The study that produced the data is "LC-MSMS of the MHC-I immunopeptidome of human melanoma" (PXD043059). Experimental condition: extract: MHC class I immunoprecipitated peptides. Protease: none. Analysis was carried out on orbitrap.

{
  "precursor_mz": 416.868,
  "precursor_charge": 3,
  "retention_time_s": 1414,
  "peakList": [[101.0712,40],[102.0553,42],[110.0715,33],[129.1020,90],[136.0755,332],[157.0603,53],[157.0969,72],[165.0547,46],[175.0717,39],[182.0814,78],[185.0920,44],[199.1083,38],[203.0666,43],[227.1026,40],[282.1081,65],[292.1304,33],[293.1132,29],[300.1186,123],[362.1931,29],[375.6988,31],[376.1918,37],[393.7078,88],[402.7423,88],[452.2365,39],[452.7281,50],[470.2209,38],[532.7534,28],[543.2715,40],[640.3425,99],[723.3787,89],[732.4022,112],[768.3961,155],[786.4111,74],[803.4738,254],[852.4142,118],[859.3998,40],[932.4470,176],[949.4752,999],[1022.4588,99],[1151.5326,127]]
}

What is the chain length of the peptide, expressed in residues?
It has 10 residues.

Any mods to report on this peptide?
No modification to report.

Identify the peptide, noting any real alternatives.
PSDPEERKQY
Confidence in the match: very high, 99%

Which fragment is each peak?
101.0712: immonium Q; 102.0553: immonium E; 136.0755: immonium Y; 157.0969: a2+; 175.0717: int SD-CO; 182.0814: y1+; 185.0920: b2+; 199.1083: int PE-CO; 203.0666: int SD; 227.1026: int PE; 282.1081: b3-H2O+; 292.1304: y2-H2O+; 293.1132: y2-NH3+; 300.1186: b3+; 362.1931: y5++; 532.7534: y8++; 640.3425: int PEERK; 723.3787: y5+; 768.3961: int PEERKQ; 852.4142: y6+; 932.4470: y7-NH3+; 949.4752: y7+; 1151.5326: y9+

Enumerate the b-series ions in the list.
b2 and b3.

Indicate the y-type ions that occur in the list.
y1, y5, y6, y7, y8 and y9.